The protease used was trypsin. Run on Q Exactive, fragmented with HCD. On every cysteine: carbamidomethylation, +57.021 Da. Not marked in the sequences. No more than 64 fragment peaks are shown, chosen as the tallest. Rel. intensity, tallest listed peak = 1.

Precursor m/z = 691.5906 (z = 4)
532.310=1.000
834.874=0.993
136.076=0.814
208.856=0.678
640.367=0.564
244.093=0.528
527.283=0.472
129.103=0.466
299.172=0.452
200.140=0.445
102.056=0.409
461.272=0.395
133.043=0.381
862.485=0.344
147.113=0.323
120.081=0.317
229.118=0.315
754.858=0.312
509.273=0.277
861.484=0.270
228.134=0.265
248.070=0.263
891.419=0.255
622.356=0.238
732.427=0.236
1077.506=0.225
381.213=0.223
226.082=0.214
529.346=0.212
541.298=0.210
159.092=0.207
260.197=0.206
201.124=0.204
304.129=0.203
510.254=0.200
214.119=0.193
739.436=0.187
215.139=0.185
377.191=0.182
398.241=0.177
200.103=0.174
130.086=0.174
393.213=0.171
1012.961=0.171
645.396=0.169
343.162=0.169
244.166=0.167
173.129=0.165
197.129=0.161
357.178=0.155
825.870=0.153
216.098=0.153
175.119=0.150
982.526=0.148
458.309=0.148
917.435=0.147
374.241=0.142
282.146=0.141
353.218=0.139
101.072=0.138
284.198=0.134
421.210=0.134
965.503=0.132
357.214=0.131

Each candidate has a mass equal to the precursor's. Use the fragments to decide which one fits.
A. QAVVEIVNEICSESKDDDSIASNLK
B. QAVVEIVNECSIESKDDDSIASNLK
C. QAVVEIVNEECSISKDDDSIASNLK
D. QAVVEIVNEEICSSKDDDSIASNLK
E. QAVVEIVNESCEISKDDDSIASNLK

Option A, QAVVEIVNEICSESKDDDSIASNLK. Count the b and y ions that match: 19 for A, 17 for B, 17 for C, 17 for D and 17 for E.

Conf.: 99%
Peak labels: 532.31 y5; 834.87 y15++; 640.37 b6; 244.09 internal NE; 527.28 b5; 129.10 y1-H2O; 299.17 b3; 200.14 internal NL-CO; 102.06 imm. E; 461.27 y4; 133.04 imm. C(cam); 147.11 y1; 229.12 internal VE; 754.86 y14++; 509.27 b5-H2O; 228.13 internal NL; 248.07 internal CS; 891.42 y16++; 622.36 b6-H2O; 732.43 y7; 1077.51 y10; 381.21 b4-NH3; 226.08 internal NE-H2O; 260.20 y2; 201.12 internal SI; 510.25 b5-NH3; 214.12 internal VN; 739.44 b7; 398.24 b4; 200.10 b2; 130.09 y1-NH3; 1012.96 y18++; 645.40 y6; 343.16 internal VNE; 173.13 internal SI-CO; 357.18 internal NEI; 825.87 y15-H2O++; 216.10 internal NE-CO; 982.53 b9; 374.24 y3; 282.15 b3-NH3; 101.07 a1; 965.50 b9-NH3; 357.21 y3-NH3